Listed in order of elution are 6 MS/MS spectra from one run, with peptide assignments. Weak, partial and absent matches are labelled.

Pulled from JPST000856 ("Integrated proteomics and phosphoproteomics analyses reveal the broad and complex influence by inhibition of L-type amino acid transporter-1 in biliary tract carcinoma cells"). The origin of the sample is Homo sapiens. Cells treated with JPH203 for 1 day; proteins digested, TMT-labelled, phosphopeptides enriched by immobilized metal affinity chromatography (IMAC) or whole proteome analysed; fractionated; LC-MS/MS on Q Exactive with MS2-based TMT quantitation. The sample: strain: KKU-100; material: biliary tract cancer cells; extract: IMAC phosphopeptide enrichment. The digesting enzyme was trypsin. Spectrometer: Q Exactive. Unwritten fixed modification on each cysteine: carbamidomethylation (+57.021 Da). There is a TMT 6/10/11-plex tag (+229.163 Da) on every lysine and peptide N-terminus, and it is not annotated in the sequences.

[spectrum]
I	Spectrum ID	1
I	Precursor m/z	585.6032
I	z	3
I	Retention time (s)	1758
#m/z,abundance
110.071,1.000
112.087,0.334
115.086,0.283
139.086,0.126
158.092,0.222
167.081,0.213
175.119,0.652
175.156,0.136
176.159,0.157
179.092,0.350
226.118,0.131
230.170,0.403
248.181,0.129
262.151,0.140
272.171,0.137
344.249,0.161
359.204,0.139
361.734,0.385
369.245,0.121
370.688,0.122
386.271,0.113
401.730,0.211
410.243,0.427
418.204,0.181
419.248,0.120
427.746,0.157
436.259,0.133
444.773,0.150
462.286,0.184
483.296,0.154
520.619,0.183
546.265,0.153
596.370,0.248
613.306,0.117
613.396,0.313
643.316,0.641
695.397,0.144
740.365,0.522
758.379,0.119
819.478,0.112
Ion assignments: y1 +R (175.119), y2 +S (262.151), b1 +R (386.271), b3 +LN (613.396), y1-NH3 (158.092), y4-H3PO4 (418.204), y5-H3PO4 (546.265), y6-H3PO4 (643.316), y7-H3PO4 (740.365), y7-H3PO4²⁺ (370.688), b3-NH3 (596.370), b5-H3PO4 (819.478), b5-H3PO4²⁺ (410.243), int(PQ) (226.118), immonium H (110.071), immonium R-NH3 (112.087), cleaved tag (230.170)
Candidate peptides:
* RLNHS[+79.9663]PPQSS[+79.9663]SR 60%
* RLNHS[+79.9663]PPQS[+79.9663]SSR 25%
* RLNHS[+79.9663]PPQSSS[+79.9663]R 15%
The peaks do not settle the modification site.

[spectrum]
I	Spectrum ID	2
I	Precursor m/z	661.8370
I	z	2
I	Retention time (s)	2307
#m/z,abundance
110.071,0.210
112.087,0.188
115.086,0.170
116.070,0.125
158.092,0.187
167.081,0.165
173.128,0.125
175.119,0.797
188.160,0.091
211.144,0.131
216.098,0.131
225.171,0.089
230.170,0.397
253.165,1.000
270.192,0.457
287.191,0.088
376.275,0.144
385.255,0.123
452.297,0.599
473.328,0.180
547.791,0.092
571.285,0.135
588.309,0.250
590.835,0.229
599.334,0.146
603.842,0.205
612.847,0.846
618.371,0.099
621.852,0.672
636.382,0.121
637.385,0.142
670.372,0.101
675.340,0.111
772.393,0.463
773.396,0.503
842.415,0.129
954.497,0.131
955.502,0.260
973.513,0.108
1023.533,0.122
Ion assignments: y1 +R (175.119), y3 +PI (385.255), b1 +G (287.191), b4 +PSQ (599.334), b5 +A (670.372), y1-NH3 (158.092), y2-H2O (270.192), precursor-H3PO4²⁺ (612.847), immonium R-NH3 (112.087), cleaved tag (230.170)
Candidate peptides:
* GPSQATS[+79.9663]PIR 80%
* GPSQAT[+79.9663]SPIR 15%
The peaks do not settle the modification site.

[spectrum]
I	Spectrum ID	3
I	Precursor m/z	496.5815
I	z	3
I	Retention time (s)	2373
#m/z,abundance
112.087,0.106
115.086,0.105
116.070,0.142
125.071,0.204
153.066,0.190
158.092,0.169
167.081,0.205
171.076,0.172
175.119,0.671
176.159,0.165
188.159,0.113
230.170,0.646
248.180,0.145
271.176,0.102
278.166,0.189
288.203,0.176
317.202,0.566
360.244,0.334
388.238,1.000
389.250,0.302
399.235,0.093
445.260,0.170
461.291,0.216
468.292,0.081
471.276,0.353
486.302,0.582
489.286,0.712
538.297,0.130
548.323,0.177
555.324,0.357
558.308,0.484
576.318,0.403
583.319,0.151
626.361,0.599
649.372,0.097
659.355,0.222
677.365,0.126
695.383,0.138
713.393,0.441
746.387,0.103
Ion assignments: y1 +R (175.119), y2 +L (288.203), y3 +T (389.250), y4 +P (486.302), b1 +S (317.202), b2 +A (388.238), b3 +T (489.286), b4 +S (576.318), b5 +T (677.365), y1-NH3 (158.092), y2-NH3 (271.176), y4-H2O (468.292), y5-H3PO4 (555.324), y5-H3PO4²⁺ (278.166), y6-H3PO4 (626.361), y7-H3PO4 (713.393), b3-H2O (471.276), b4-H2O (558.308), b5-H2O (659.355), b6-H2O (746.387), a2 (360.244), a3 (461.291), a4 (548.323), a5 (649.372), immonium R-NH3 (112.087), cleaved tag (230.170)
Candidate peptides:
* SATSTSAS[+79.9663]PTLR 99%

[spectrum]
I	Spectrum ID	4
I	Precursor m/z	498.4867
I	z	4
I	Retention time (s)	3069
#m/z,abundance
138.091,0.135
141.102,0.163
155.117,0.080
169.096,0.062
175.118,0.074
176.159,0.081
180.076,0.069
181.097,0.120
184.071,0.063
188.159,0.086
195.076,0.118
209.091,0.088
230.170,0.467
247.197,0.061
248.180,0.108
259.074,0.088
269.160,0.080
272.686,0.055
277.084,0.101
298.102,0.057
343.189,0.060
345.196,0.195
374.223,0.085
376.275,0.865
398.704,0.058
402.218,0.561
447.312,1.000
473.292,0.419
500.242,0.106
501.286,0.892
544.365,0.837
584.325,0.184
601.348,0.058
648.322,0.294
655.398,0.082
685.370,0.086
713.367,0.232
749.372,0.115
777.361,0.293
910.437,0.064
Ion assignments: y1 +K (376.275), y2 +A (447.312), y3 +P (544.365), y3²⁺ (272.686), b1 +D (345.196), b2 +G (402.218), b3 +V (501.286), b4 +M[+15.9949] (648.322), b5 +E (777.361), y4-H2O (655.398), b4-CH4SO (584.325), b5-CH4SO (713.367), a2 (374.223), a3 (473.292), a5 (749.372), int(PA-CO) (141.102), int(PA) (169.096), int(M[+15.9949]E-H2O) (259.074), int(M[+15.9949]E) (277.084), cleaved tag (230.170)
Candidate peptides:
* DGVM[+15.9949]EM[+15.9949]NS[+79.9663]IEPAK 99%

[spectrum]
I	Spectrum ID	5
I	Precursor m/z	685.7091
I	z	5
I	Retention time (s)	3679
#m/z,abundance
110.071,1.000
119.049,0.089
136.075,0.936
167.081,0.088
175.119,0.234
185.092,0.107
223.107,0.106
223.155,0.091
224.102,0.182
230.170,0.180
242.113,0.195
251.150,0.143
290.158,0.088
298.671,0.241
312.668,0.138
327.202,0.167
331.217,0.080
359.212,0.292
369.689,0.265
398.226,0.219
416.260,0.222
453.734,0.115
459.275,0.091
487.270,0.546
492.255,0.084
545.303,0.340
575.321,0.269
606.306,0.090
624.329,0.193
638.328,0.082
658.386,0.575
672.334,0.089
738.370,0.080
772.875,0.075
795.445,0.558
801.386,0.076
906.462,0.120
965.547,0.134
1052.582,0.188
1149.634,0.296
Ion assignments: y1 +R (175.119), y3 +LQ (416.260), y4 +E (545.303), y5 +L (658.386), y6 +H (795.445), y6²⁺ (398.226), y8 +GI (965.547), y9 +S (1052.582), y10 +P (1149.634), y10²⁺ (575.321), b1 +E (359.212), b2 +Q (487.270), b3 +H (624.329), b3²⁺ (312.668), b4 +N (738.370), b4²⁺ (369.689), b6-H3PO4 (906.462), b6-H3PO4²⁺ (453.734), a1 (331.217), a2 (459.275), int(PS-H2O) (167.081), int(PS) (185.092), int(IH-CO) (223.155), int(PSG-H2O) (224.102), int(PSG) (242.113), int(IH) (251.150), int(PSGIH) (492.255), immonium H (110.071), immonium Y (136.075), cleaved tag (230.170)
Candidate peptides:
* EQHNVS[+79.9663]PRDS[+79.9663]AEGNDSYPSGIHLELQR 45%
* EQHNVS[+79.9663]PRDSAEGNDS[+79.9663]YPSGIHLELQR 35%
* EQHNVS[+79.9663]PRDSAEGNDSY[+79.9663]PSGIHLELQR 15%
The peaks do not settle the modification site.

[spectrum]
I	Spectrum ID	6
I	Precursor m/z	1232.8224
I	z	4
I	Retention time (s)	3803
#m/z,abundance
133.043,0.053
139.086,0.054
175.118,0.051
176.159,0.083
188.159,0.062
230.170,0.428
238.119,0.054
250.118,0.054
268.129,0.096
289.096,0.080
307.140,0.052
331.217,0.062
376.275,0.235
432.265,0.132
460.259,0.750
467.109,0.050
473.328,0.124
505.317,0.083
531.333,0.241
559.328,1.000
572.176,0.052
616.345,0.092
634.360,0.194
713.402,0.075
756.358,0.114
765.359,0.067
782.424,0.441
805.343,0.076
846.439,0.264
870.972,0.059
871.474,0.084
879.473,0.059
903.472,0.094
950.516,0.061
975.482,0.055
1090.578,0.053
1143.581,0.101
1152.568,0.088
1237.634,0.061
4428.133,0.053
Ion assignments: y1 +K (376.275), y2 +E (505.317), y3 +E (634.360), y5 +PD (846.439), y6 +E (975.482), b1 +T (331.217), b2 +E (460.259), b3 +V (559.328), b5 +PG (713.402), y3-H2O (616.345), b6-H3PO4 (782.424), b7-H3PO4 (879.473), b8-H3PO4 (950.516), b11-H3PO4 (1237.634), a2 (432.265), a3 (531.333), int(CQ) (289.096), immonium C(cam) (133.043), cleaved tag (230.170)
Candidate peptides:
* TEVPGS[+79.9663]PAGTEGNCQEATGPSTVDTQNEPLDM[+15.9949]KEPDEEK 90%